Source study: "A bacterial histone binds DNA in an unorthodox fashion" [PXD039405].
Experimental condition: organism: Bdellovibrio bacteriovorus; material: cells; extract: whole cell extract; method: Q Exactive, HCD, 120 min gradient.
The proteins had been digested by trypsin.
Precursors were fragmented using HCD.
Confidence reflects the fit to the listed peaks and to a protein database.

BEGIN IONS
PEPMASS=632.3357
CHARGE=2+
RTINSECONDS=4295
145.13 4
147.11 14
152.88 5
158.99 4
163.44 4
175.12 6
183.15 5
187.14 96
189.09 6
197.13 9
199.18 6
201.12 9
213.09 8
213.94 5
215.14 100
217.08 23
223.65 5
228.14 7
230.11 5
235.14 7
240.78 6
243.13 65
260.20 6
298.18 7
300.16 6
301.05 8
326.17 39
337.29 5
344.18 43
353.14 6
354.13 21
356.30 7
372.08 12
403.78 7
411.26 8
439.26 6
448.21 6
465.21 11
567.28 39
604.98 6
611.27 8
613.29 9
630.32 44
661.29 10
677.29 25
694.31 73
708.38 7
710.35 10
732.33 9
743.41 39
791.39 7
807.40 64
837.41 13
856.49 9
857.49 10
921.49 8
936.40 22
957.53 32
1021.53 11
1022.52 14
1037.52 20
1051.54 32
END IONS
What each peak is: 147.11 -> y1, 215.14 -> a2, 230.11 -> int TQ, 243.13 -> b2, 326.17 -> b3-H2O, 344.18 -> b3, 439.26 -> b4-H2O, 465.21 -> y4, 567.28 -> y10-NH3++, 630.32 -> y6-CH4SO, 677.29 -> y6-NH3, 694.31 -> y6, 743.41 -> y7-CH4SO, 807.40 -> y7, 957.53 -> y9-CH4SO, 1021.53 -> y9
Ranked matches:
- LETLLTQNGM[Oxidation]K - confident, 99%
Molecular formula: C53H94N14O19S
Explained intensity: 55%
Measured neutral mass: 1262.657 Da
Residues whose order the peaks leave open: L1-E2, T6-Q7, N8-M10